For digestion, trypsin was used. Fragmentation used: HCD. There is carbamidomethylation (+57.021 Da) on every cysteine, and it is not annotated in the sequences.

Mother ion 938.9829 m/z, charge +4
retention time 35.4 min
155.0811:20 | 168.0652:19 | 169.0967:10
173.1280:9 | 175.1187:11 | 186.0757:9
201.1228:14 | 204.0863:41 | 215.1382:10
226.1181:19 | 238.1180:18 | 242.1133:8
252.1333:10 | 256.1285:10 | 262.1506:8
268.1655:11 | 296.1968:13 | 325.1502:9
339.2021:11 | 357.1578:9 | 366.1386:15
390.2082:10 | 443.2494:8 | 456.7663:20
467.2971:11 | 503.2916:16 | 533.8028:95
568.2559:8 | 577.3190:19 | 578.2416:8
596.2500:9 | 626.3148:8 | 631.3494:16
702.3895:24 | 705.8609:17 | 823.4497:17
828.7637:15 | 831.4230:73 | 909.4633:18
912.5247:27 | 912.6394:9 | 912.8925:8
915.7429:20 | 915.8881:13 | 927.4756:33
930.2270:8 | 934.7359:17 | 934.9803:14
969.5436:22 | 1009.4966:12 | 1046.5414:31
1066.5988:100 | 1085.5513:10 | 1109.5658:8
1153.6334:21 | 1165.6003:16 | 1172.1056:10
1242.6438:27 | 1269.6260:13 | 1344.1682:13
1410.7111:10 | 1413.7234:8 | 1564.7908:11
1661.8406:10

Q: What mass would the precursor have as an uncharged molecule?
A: Using (m/z − 1.00728) × 4, the mass is 3751.902 Da.

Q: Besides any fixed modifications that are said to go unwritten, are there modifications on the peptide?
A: The answer is no.

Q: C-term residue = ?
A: R, that is, arginine.

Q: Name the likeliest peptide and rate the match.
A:
#1 VTLEGPSATAPASSPGLAKPQMPPGPCSPGPLAQLQSR, 0.99

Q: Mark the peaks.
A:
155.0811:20 [internal GP] | 168.0652:19 [?] | 169.0967:10 [internal AP]
173.1280:9 [a2] | 175.1187:11 [y1] | 186.0757:9 [?]
201.1228:14 [b2] | 204.0863:41 [?] | 215.1382:10 [internal TL]
226.1181:19 [internal PQ] | 238.1180:18 [internal PSA-H2O] | 242.1133:8 [internal GPS]
252.1333:10 [internal PPG] | 256.1285:10 [internal PSA] | 262.1506:8 [y2]
268.1655:11 [internal PGL] | 296.1968:13 [b3-H2O] | 325.1502:9 [?]
339.2021:11 [internal PGLA] | 357.1578:9 [internal PQM] | 366.1386:15 [?]
390.2082:10 [y3] | 443.2494:8 [b4] | 456.7663:20 [y8^2]
467.2971:11 [internal PGLAK] | 503.2916:16 [y4] | 533.8028:95 [y10^2]
568.2559:8 [?] | 577.3190:19 [y11^2] | 578.2416:8 [?]
596.2500:9 [internal PPGPCS] | 626.3148:8 [?] | 631.3494:16 [y5]
702.3895:24 [y6] | 705.8609:17 [y13^2] | 823.4497:17 [?]
828.7637:15 [y24^3] | 831.4230:73 [y16^2] | 909.4633:18 [b10-H2O]
912.5247:27 [y8] | 912.6394:9 [?] | 912.8925:8 [?]
915.7429:20 [?] | 915.8881:13 [?] | 927.4756:33 [b10]
930.2270:8 [?] | 934.7359:17 [p-NH3^4] | 934.9803:14 [p-NH3^4 M+1]
969.5436:22 [y9] | 1009.4966:12 [y19^2] | 1046.5414:31 [b22^2]
1066.5988:100 [y10] | 1085.5513:10 [?] | 1109.5658:8 [?]
1153.6334:21 [y11] | 1165.6003:16 [y22^2] | 1172.1056:10 [b25^2]
1242.6438:27 [y24^2] | 1269.6260:13 [b14] | 1344.1682:13 [b28^2]
1410.7111:10 [y13] | 1413.7234:8 [y28^2] | 1564.7908:11 [y15]
1661.8406:10 [y16]

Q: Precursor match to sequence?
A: Calculation gives m/z 938.9829, hence an error of 0.0 ppm.

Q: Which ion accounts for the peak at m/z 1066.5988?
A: Peak m/z 1066.5988 -> y10: the last 10 residues (PGPLAQLQSR), charge 1+.

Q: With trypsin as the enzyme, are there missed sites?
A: Zero.